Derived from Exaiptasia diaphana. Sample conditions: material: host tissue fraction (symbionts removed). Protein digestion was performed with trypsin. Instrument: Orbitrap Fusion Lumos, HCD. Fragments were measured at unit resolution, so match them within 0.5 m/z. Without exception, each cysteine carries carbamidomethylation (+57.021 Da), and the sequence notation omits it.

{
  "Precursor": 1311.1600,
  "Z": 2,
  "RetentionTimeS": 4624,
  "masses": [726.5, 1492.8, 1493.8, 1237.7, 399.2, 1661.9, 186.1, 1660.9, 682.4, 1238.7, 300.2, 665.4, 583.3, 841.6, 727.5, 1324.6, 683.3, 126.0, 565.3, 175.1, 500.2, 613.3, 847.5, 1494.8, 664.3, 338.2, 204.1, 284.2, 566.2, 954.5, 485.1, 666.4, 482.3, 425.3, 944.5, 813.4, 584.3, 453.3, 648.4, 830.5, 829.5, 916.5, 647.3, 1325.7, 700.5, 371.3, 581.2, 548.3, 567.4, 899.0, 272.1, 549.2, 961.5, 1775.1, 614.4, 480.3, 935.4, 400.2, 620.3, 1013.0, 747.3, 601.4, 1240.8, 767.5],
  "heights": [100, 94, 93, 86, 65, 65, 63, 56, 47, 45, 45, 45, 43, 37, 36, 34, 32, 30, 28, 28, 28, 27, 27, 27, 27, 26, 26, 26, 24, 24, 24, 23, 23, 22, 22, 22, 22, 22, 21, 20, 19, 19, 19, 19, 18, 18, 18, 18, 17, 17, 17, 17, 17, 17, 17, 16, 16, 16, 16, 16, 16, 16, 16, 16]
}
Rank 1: NANVTTVFNPAPASPWLDIQFYR (99%)
Calculated monoisotopic mass: 2620.3074 Da | Error: -0.8 ppm | Intensity explained: 67% | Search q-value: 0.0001 | Source protein: Ribokinase (A0A913XRV7) | Position in protein: 161-183 | Organism: Exaiptasia diaphana | Residues the ladder does not order: N1-A2, P10-A11, P12-A13, P15-W16
Peak annotations: [(175.1, "y1"), (186.1, "b2"), (272.1, "a3"), (300.2, "b3"), (338.2, "y2"), (371.3, "a4"), (399.2, "b4"), (400.2, "b4 13C"), (482.3, "b5-H2O"), (485.1, "y3"), (500.2, "b5"), (583.3, "b6-H2O"), (601.4, "b6"), (613.3, "y4"), (682.4, "b7-H2O"), (700.5, "b7"), (726.5, "y5"), (727.5, "y5 13C"), (829.5, "b8-H2O"), (830.5, "b8-NH3"), (841.6, "y6"), (847.5, "b8"), (944.5, "b9-NH3"), (954.5, "y7"), (961.5, "b9"), (1237.7, "y9"), (1238.7, "y9 13C"), (1324.6, "y10"), (1325.7, "y10 13C"), (1492.8, "y12"), (1493.8, "y12 13C"), (1660.9, "y14"), (1661.9, "y14 13C"), (1775.1, "y15")]